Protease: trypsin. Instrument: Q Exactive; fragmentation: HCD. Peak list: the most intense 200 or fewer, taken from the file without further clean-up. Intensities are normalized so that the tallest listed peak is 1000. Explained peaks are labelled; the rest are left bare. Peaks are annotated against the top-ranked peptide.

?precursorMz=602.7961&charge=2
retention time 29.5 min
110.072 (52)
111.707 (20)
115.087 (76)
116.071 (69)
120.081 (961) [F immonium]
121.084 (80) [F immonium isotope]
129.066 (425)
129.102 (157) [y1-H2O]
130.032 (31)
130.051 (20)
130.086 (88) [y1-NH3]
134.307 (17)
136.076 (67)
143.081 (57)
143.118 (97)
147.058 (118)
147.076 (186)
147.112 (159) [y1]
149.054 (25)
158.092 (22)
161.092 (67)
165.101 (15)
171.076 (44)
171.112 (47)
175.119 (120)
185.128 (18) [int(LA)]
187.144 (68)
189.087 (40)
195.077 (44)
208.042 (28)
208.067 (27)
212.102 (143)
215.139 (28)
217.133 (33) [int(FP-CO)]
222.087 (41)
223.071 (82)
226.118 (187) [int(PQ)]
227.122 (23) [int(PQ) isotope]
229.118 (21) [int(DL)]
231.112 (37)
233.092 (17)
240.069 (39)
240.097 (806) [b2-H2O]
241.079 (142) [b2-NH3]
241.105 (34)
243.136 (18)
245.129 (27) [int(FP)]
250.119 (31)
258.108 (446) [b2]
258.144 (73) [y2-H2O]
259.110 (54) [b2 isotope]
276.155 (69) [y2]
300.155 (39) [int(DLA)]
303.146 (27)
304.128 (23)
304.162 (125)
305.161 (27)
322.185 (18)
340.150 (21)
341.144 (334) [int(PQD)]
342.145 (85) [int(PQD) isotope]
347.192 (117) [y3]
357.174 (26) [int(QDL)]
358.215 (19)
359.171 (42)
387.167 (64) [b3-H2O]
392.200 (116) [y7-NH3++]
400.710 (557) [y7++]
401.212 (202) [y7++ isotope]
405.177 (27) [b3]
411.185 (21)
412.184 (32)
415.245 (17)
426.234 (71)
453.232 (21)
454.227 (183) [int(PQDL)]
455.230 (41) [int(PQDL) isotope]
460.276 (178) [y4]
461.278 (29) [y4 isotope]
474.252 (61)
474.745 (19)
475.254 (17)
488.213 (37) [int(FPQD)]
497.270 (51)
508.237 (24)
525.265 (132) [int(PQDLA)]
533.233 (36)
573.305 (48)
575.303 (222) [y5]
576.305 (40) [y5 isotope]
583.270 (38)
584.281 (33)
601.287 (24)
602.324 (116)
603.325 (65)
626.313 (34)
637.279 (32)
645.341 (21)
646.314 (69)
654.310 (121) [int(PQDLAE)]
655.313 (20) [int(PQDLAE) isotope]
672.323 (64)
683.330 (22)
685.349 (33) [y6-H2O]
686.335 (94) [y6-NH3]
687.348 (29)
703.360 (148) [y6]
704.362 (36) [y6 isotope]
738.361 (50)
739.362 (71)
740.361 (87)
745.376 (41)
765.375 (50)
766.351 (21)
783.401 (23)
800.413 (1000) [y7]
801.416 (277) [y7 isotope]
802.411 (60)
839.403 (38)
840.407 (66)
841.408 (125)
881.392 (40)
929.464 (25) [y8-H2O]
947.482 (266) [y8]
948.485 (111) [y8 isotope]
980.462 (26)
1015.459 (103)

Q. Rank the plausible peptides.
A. EQFPQDLAEK
Est. probability: 99%

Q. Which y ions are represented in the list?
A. y1, y2, y3, y4, y5, y6, y7 and y8.

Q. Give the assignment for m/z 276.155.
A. The signal at m/z 276.155 is annotated y2: the last 2 residues (EK), charge 1+.